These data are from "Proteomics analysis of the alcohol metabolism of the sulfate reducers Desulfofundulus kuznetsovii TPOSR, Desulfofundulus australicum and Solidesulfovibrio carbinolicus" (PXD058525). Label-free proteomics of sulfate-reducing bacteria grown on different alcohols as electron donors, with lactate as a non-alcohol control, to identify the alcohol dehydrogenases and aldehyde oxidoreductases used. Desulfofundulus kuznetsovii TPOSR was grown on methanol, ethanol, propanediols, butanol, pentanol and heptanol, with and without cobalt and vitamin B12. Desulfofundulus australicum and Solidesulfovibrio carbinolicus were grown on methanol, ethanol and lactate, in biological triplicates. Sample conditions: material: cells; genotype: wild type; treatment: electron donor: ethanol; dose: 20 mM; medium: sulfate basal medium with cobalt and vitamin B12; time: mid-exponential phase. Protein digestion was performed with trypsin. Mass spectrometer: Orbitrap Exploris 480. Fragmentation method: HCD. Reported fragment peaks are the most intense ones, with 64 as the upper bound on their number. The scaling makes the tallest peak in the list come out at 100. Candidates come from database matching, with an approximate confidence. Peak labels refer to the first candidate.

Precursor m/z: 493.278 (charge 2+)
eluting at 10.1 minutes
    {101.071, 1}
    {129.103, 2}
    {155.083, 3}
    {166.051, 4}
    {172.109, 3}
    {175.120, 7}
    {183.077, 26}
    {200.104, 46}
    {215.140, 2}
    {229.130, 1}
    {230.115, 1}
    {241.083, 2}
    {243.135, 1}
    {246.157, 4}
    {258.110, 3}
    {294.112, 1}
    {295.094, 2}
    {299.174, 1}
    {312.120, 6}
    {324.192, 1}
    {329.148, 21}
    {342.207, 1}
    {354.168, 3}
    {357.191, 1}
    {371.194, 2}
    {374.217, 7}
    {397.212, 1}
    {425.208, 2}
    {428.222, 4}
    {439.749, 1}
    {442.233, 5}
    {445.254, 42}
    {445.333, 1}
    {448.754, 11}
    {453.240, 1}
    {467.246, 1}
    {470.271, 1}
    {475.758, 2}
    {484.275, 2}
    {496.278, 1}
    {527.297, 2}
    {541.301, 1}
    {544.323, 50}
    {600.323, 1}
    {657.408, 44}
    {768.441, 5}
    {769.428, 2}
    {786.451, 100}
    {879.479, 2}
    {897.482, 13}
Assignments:
y1+ 175.120
y2+ 246.157
y3+ 374.217
y4+ 445.254
y5+ 544.323
y6+ 657.408
y7+ 786.451
b2+ 200.104
b3+ 329.148
b4+ 442.233
b5+ 541.301
y2-NH3+ 229.130
y3-NH3+ 357.191
y5-NH3+ 527.297
y7-H2O+ 768.441
y7-NH3+ 769.428
y8-NH3+ 897.482
y8-H2O++ 448.754
b2-NH3+ 183.077
b3-NH3+ 312.120
b4-NH3+ 425.208
a2+ 172.109
parent-H2O++ 484.275
int. EL-CO 215.140
int. QE-CO 230.115
int. EL 243.135
int. QE 258.110
int. VAQ 299.174
int. ELV-H2O 324.192
int. ELV 342.207
int. QEL 371.194
Imm-Q 101.071
Best hit: AQELVAQAR
Confidence: firm
Chemical formula: C41H72N14O14; Intensity explained: 92%; Bonds covered: 7 of 8; Protein match: Uncharacterized protein (C3Y92_02875, A0A4P6HMB9); Location: 181-189